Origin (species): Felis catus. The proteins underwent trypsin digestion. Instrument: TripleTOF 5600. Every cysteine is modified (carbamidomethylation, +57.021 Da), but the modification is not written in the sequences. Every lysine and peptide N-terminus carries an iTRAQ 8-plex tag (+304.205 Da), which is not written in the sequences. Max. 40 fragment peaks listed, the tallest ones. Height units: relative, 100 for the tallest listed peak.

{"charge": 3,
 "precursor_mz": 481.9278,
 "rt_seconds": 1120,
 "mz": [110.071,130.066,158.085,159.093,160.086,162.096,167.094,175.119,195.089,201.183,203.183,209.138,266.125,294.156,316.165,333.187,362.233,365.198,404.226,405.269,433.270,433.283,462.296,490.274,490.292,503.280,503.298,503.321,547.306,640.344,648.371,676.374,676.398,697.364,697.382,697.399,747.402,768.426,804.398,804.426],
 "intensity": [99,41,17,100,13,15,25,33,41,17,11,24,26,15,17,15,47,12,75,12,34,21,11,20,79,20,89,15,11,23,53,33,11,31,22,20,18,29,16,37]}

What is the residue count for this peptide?
It has 12 residues.

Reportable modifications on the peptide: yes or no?
No modification to report.

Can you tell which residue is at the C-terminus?
R = arginine.

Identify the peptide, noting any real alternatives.
GAGWAGHVAGTR
Assignment confidence: 99%
Also possible: none close

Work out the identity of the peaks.
110.071 [imm(H)], 159.093 [imm(W)], 167.094 [y3^2], 175.119 [y1], 195.089 [int(GH)], 266.125 [int(AGH)], 294.156 [int(GHV)], 316.165 [y3-17], 333.187 [y3], 362.233 [b1], 404.226 [y4], 405.269 [a2], 433.270 [b2], 462.296 [a3], 490.292 [b3], 503.298 [y5], 547.306 [b9-18^2], 640.344 [y6], 648.371 [a4], 676.374 [b4], 697.382 [y7], 747.402 [b5], 768.426 [y8], 804.426 [b6]

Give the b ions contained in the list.
b1, b2, b3, b4, b5 and b6.

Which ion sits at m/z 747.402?
Ion b5 is the peak at m/z 747.402: the first 5 residues (GAGWA), charge 1+.